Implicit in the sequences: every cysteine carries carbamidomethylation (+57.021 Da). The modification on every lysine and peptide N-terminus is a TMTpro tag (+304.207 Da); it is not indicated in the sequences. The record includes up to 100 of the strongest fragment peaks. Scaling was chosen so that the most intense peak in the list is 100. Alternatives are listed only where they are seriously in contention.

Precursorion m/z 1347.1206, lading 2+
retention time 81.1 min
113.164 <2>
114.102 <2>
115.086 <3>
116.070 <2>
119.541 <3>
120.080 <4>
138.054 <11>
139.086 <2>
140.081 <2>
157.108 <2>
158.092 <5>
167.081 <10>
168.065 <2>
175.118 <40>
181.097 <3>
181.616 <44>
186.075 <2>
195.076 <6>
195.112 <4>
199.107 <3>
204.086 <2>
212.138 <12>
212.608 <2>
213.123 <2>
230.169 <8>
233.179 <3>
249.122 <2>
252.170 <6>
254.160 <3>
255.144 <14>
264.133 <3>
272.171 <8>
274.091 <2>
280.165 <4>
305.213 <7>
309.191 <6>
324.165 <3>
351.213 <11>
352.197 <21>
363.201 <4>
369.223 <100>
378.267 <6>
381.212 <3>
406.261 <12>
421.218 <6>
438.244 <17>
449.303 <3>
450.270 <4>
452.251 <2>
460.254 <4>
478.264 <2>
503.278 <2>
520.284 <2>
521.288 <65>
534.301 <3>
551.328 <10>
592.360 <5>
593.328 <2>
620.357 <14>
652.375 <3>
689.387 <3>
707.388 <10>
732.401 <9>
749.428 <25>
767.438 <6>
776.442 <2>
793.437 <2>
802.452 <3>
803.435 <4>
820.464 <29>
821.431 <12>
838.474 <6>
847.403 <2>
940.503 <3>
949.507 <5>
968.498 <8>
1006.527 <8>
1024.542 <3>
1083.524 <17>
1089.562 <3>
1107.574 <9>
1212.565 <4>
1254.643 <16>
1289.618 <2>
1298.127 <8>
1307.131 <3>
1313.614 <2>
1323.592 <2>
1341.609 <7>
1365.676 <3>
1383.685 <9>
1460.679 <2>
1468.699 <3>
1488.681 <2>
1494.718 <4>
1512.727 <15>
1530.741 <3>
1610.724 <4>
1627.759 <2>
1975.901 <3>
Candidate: TDVSNFDEEFTGEAPTLS[Phospho]PPR (confident)
Mods: phosphorylation on S18
Elemental formula: C108[13C]7H175N26[15N]2O44P
Monoisotopic mass: 2692.2230 Da
Mass error: +1.3 ppm
Intensity explained: 70%
Protein: Serine/threonine-protein kinase N1 (PKN1, Q16512)
Position in protein: 899-919
Taxon: Homo sapiens
Order taken from the database: T11-A14, P15-S18
Fragment annotation: 120.08 is F immonium, 157.11 is y1-18, 158.09 is y1-17, 175.12 is y1, 181.10 is int(PT-18), 195.11 is int(PP), 199.11 is int(PT), 249.12 is int(FT), 254.16 is y2-18, 255.14 is y2-17, 272.17 is y2, 305.21 is whole tag, 351.21 is y3-18, 352.20 is y3-17, 369.22 is y3, 378.27 is a1, 406.26 is b1, 438.24 is y4-98, 503.28 is b2-18, 521.29 is b2, 551.33 is y5-98, 592.36 is a3, 620.36 is b3, 652.38 is y6-98, 707.39 is b4, 749.43 is y7-98, 793.44 is a5, 820.46 is y8-98, 821.43 is b5, 847.40 is y7, 940.50 is a6, 949.51 is y9-98, 968.50 is b6, 1006.53 is y10-98, 1083.52 is b7, 1107.57 is y11-98, 1212.57 is b8, 1254.64 is y12-98, 1298.13 is p-98^2, 1313.61 is a9, 1323.59 is b9-18, 1341.61 is b9, 1383.69 is y13-98, 1460.68 is a10, 1488.68 is b10, 1512.73 is y14-98, 1627.76 is y15-98, 1975.90 is y18-98

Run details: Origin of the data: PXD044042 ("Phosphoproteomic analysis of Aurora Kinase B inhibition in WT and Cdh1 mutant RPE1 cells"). The sample originates from Homo sapiens. Recorded for this sample: strain: RPE1; material: cells; tmt mix: wild type and Cdh1 mutant, barasertib and untreated. Proteins were digested with trypsin. Setup: Orbitrap Eclipse, HCD.